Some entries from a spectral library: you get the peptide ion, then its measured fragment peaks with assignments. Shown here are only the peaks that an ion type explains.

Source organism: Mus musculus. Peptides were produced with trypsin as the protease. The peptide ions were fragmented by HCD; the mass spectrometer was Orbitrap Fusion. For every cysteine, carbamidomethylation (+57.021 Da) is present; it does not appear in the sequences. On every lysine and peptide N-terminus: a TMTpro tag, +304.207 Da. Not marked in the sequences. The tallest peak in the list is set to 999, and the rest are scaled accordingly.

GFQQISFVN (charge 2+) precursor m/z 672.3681
101.071 171 = imm(Q);
120.081 585 = imm(F);
215.103 54 = y2-NH3;
232.129 195 = y2;
305.215 76 = whole tag;
362.237 160 = b1;
481.310 74 = a2;
509.306 661 = b2;
609.370 71 = a3;
637.365 821 = b3;
737.427 103 = a4;
765.424 999 = b4;
850.511 73 = a5;
878.507 190 = b5;
947.529 518 = b6-H2O;
965.539 198 = b6;
1094.594 75 = b7-H2O
How sure: 99%

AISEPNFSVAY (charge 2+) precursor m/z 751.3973
102.055 31 = imm(E);
120.081 275 = imm(F);
136.076 53 = imm(Y);
171.113 30 = internal-VA;
182.081 83 = y1;
184.108 34 = internal-PN-CO;
212.103 275 = internal-PN;
235.107 18 = y2-H2O;
253.119 75 = y2;
305.215 56 = whole tag;
348.257 20 = a1;
359.172 53 = internal-PNF;
376.253 111 = b1;
446.203 17 = internal-PNFS;
461.343 18 = a2;
489.337 244 = b2;
558.359 44 = b3-H2O;
576.370 119 = b3;
677.416 97 = a4;
687.402 179 = b4-H2O;
705.412 999 = b4;
888.516 29 = a6;
898.499 29 = b6-H2O;
899.479 29 = b6-NH3;
916.508 325 = b6;
1035.577 19 = a7;
1063.579 33 = b7;
1132.600 116 = b8-H2O;
1150.616 28 = b8
How sure: 99%

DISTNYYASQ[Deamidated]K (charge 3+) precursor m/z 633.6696
136.076 999 = imm(Y);
198.088 30 = internal-TN-H2O;
216.098 38 = internal-TN;
305.216 91 = whole tag;
420.243 141 = b1;
451.322 518 = y1;
533.328 124 = b2;
562.354 65 = y2-H2O;
580.365 220 = y2;
602.350 75 = b3-H2O;
620.360 191 = b3;
649.385 38 = y3-H2O;
667.397 295 = y3;
703.396 126 = b4-H2O;
721.408 125 = b4;
738.434 282 = y4;
807.456 57 = a5;
817.440 98 = b5-H2O;
835.451 564 = b5;
901.499 69 = y5;
970.518 104 = a6;
998.515 280 = b6
How sure: 99%

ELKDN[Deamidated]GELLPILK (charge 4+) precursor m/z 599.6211
102.055 34 = imm(E);
183.149 416 = internal-LP-CO;
211.144 201 = internal-LP;
305.215 73 = whole tag;
387.775 197 = y4++;
434.258 41 = b1;
451.321 710 = y1;
490.326 195 = b3++;
547.340 71 = b2;
547.839 205 = b4++;
564.406 720 = y2;
605.355 305 = b5++;
633.865 158 = b6++;
677.490 119 = y3;
689.380 50 = b7-H2O++;
698.385 999 = b7++;
754.928 796 = b8++;
774.542 404 = y4;
811.471 275 = b9++
How sure: 98%

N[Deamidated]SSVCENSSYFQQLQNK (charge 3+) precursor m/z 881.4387
101.071 101 = imm(Q);
120.081 378 = imm(F);
136.076 461 = imm(Y);
305.216 321 = whole tag;
392.246 155 = a1;
420.244 431 = b1;
451.322 999 = y1;
565.365 384 = y2;
693.375 554 = b4;
693.432 240 = y3;
806.507 333 = y4;
982.445 327 = b6;
1192.671 212 = y7-NH3;
1252.550 202 = b9-H2O;
1433.639 212 = b10
How sure: 99%